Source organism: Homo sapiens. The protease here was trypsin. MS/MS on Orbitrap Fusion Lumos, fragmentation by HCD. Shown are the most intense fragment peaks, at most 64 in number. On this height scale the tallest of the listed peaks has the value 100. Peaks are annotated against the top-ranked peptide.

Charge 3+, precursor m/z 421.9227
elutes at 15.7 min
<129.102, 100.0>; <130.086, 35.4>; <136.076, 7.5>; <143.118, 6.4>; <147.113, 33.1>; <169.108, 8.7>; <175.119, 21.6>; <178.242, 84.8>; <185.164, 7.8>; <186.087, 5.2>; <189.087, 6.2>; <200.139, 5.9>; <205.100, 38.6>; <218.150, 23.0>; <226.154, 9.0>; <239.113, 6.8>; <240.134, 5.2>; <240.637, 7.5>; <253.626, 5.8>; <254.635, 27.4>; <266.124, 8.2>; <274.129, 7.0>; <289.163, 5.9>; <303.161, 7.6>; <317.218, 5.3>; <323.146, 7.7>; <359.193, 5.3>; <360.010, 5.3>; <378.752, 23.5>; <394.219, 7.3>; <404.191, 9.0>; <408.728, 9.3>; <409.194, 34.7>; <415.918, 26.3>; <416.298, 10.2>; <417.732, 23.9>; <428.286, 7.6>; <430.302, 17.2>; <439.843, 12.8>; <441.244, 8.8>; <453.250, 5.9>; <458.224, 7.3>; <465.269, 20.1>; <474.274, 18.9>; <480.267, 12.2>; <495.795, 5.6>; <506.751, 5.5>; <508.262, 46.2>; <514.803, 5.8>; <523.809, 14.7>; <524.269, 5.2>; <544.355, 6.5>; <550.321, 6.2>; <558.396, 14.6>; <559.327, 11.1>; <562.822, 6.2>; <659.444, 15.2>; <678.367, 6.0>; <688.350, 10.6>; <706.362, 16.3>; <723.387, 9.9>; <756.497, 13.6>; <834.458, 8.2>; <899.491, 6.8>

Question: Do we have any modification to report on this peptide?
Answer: Nope.

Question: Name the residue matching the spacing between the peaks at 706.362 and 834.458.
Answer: Between the peaks lies a gap of 128.096, matching lysine (K), for which the residue mass is 128.095.

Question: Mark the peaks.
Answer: y1 +K at 147.11; y2 +A at 218.15; y3 +V at 317.22; y4 +L at 430.30; y5 +K at 558.40; y6 +T at 659.44; y7 +P at 756.50; y7++ at 378.75; y8++ +V at 428.29; b3 +HRD at 409.19; b3++ at 205.10; b4 +V at 508.26; b4++ at 254.64; b5++ +P at 303.16; b6 +T at 706.36; b7 +K at 834.46; b7++ at 417.73; b8++ +L at 474.27; b9++ +V at 523.81; b10++ +A at 559.33; y1-H2O at 129.10; y1-NH3 at 130.09; y2-H2O at 200.14; b6-H2O at 688.35; b7-H2O++ at 408.73; b8-H2O++ at 465.27; b9-H2O++ at 514.80; b10-H2O++ at 550.32; a4 at 480.27; a6 at 678.37; parent-H2O+++ at 415.92

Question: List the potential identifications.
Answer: HRDVPTKLVAK 0.99

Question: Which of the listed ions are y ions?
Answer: y1, y2, y3, y4, y5, y6, y7 and y8.